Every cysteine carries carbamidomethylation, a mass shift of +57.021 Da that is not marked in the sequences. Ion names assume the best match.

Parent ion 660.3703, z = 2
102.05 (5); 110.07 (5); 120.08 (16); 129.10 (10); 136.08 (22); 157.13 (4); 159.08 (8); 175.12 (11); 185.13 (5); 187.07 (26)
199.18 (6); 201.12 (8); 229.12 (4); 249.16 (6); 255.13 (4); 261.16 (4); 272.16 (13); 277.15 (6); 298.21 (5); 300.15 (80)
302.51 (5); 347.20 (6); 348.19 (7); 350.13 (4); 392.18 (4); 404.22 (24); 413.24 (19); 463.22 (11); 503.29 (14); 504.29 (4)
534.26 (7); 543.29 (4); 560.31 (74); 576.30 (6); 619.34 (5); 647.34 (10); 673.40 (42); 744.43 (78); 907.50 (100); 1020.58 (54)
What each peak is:
136.08 imm. Y
157.13 internal AI-CO
159.08 a2
175.12 y1
185.13 internal AI
187.07 b2
249.16 internal LY-CO
272.16 a3
277.15 internal LY
298.21 internal AIL
300.15 b3
347.20 y3
348.19 internal LYA
404.22 y4
413.24 b4
503.29 y5
543.29 y6-NH3
560.31 y6
576.30 b5
647.34 b6
673.40 y7
744.43 y8
907.50 y9
1020.58 y10
Likeliest peptide: DAILYALGVGATR 0.99
Modified residues: none; Elemental formula: C59H98N16O18; Theoretical neutral mass: 1318.7245 Da; Error: +1.2 ppm; Intensity explained: 86%; Bonds covered: 10 of 12; From protein: Peroxisomal multifunctional enzyme type 2 (100123018, A0A7M7G8S9); Location: 325-337; Species: Nasonia vitripennis; Neutral mass: 1318.726 Da; Order taken from the database: D1-A2, A11-T12

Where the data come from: The sample is from Nasonia vitripennis. The sample was digested using trypsin. Data were collected on Q Exactive HF.